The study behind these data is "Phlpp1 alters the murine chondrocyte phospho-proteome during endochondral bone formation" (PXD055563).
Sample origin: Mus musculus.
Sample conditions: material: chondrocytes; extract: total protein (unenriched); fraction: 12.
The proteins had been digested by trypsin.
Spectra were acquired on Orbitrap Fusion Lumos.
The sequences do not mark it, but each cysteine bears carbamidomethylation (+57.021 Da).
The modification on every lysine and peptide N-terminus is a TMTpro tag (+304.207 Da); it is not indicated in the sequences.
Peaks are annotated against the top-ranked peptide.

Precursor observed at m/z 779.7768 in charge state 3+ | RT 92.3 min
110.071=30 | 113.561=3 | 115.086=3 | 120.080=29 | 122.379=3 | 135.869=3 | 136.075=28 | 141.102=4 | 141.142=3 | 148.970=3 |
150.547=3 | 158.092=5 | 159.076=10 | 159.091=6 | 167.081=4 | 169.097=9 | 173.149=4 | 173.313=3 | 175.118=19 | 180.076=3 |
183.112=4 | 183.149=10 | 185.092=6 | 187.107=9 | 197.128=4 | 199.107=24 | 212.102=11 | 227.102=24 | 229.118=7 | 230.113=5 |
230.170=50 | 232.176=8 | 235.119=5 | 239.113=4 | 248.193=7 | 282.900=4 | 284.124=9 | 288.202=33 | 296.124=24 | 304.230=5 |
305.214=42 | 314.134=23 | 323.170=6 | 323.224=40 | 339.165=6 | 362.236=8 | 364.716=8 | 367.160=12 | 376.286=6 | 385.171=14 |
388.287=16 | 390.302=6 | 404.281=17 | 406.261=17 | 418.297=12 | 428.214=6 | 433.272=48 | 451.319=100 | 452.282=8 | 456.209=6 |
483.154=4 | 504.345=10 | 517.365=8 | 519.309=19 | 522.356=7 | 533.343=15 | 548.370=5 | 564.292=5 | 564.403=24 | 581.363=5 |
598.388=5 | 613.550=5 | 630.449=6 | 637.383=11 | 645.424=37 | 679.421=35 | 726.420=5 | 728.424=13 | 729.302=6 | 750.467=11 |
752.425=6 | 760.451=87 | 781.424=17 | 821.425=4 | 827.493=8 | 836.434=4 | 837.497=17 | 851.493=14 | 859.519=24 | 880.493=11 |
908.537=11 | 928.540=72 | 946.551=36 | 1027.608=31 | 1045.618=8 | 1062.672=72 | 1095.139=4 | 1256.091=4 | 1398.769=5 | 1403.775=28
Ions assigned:
* 451.32 = y1
* 564.40 = y2
* 750.47 = y4
* 837.50 = y5
* 908.54 = y6
* 433.27 = b1
* 645.42 = b3
* 760.45 = b4
* 859.52 = b5
* 946.55 = b6
* 1045.62 = b7
* 928.54 = b6-H2O
* 1027.61 = b7-H2O
* 504.35 = a2
* 212.10 = int(SAA-H2O)
* 230.11 = int(SAA)
* 296.12 = int(PES-H2O)
* 314.13 = int(PES)
* 385.17 = int(PESA)
* 456.21 = int(PESAA)
* 305.21 = tag ion
Top candidate: QVIDVSVPESAASADLK, probability 0.99
Modifications: only the fixed ones | Explained intensity: 42% | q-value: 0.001 | Protein's organism: Mus musculus | Observed mass: 2336.309 Da | Stretches of unproven order: V2-I3, P8-A11, A14-D15